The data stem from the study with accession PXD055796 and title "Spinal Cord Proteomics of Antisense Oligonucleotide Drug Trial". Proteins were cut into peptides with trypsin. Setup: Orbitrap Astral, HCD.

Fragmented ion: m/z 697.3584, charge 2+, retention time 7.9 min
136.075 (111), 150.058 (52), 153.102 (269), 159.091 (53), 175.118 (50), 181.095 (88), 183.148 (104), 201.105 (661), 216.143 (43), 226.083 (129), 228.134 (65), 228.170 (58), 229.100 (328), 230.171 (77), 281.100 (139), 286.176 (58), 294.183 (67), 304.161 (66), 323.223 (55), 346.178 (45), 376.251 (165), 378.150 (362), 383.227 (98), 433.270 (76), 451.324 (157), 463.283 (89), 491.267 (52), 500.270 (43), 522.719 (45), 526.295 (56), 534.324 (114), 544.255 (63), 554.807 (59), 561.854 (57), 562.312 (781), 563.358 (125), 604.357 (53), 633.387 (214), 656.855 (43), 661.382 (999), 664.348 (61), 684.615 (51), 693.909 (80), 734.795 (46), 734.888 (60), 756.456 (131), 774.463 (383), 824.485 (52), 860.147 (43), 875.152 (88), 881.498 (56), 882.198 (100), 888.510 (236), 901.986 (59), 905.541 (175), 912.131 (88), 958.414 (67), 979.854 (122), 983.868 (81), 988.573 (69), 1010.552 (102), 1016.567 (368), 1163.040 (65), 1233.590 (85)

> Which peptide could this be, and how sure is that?
- (tmtpro)-AGEVINQPMM (0.99)

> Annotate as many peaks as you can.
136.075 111 unknown
150.058 52 y1
153.102 269 unknown
159.091 53 unknown
175.118 50 unknown
181.095 88 unknown
183.148 104 unknown
201.105 661 PM-CO internal
216.143 43 unknown
226.083 129 unknown
228.134 65 IN internal
228.170 58 unknown
229.100 328 PM internal
230.171 77 unknown
281.100 139 y2
286.176 58 unknown
294.183 67 unknown
304.161 66 unknown
323.223 55 unknown
346.178 45 unknown
376.251 165 b1
378.150 362 y3
383.227 98 unknown
433.270 76 b2
451.324 157 unknown
463.283 89 unknown
491.267 52 unknown
500.270 43 unknown
522.719 45 unknown
526.295 56 unknown
534.324 114 a3
544.255 63 unknown
554.807 59 unknown
561.854 57 unknown
562.312 781 b3
563.358 125 unknown
604.357 53 unknown
633.387 214 a4
656.855 43 unknown
661.382 999 b4
664.348 61 unknown
684.615 51 unknown
693.909 80 unknown
734.795 46 unknown
734.888 60 unknown
756.456 131 b5-H2O
774.463 383 b5
824.485 52 unknown
860.147 43 unknown
875.152 88 unknown
881.498 56 unknown
882.198 100 unknown
888.510 236 b6
901.986 59 unknown
905.541 175 unknown
912.131 88 unknown
958.414 67 unknown
979.854 122 unknown
983.868 81 unknown
988.573 69 a7
1010.552 102 unknown
1016.567 368 b7
1163.040 65 unknown
1233.590 85 unknown

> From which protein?
Vinculin (VCL, P18206), residues 890 to 899.

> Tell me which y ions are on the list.
y1, y2 and y3.